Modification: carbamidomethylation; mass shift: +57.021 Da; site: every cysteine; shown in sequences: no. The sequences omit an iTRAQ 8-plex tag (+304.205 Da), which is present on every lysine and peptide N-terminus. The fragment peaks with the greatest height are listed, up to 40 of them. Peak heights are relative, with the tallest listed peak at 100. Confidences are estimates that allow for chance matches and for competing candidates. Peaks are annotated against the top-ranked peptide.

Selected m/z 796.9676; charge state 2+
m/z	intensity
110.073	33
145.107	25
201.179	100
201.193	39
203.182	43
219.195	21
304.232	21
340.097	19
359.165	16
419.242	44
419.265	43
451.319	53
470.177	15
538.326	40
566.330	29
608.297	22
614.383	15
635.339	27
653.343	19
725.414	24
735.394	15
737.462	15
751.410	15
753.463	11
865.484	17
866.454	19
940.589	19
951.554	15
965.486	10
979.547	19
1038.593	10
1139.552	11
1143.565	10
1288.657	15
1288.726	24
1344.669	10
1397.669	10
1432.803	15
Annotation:
451.319: y1 +K
614.383: y2 +Y
940.589: y5 +VNL
566.330: b2 +NF
653.343: b3 +S
866.454: b5 +VN
979.547: b6 +L
635.339: b3-H2O
735.394: b4-NH3
538.326: a2
951.554: a6
Peptide call: NFSVNLYK
Confidence: 0.98
Monoisotopic mass: 1591.9184 Da
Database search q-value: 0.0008
Protein's organism: Rattus norvegicus
Observed mass: 1591.921 Da
Stretches of unproven order: N1-F2, V4-N5

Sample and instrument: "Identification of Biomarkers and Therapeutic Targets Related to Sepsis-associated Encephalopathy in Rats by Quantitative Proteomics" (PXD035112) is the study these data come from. The sample derives from Rattus norvegicus. Protein digestion was performed with trypsin. Measurements were performed with TripleTOF 5600 as the instrument.